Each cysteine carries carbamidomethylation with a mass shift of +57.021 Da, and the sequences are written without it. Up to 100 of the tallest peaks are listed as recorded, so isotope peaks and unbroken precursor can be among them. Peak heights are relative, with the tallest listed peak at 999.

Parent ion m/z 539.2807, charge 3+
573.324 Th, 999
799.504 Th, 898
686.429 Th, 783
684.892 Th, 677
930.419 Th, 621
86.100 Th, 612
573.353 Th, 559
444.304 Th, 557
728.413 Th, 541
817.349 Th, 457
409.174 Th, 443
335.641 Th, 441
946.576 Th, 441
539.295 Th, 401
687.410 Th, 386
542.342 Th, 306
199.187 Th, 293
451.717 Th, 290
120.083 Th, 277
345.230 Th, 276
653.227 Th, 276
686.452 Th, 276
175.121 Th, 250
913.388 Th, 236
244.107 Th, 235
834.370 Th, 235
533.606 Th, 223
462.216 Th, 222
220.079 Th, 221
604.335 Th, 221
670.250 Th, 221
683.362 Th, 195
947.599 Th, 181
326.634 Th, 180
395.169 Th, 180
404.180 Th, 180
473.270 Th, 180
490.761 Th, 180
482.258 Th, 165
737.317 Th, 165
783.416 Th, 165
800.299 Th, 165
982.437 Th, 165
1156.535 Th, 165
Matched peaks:
ion	m/z
y1 +R	175.121
y3 +IG	345.230
y4 +V	444.304
y5 +E	573.353
y6 +L	686.429
y7 +I	799.504
y8 +F	946.576
y12^2	684.892
y13^2 +S	728.413
b6	670.250
b6^2	335.641
b7 +F	817.349
b7^2	409.174
b8 +I	930.419
b6-H2O^2	326.634
a2	220.079
p-NH3^3	533.606
imm L/I	86.100
imm F	120.083
Top candidate: CSGVEHFILEVIGR 0.99
Molecular formula: C71H114N20O21S
Calculated mass: 1614.8188 Da
Error: +0.9 ppm
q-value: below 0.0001
Organism: Homo sapiens
Neutral mass: 1614.820 Da
Order taken from the database: G3-H6, I12-G13

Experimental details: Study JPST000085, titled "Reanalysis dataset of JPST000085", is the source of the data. The sample under study is from Homo sapiens. Recorded for this sample: strain: 585A1 induced pluripotent stem cell line; material: cells. The peptides come from proteins digested with trypsin. Data acquired on TripleTOF 5600.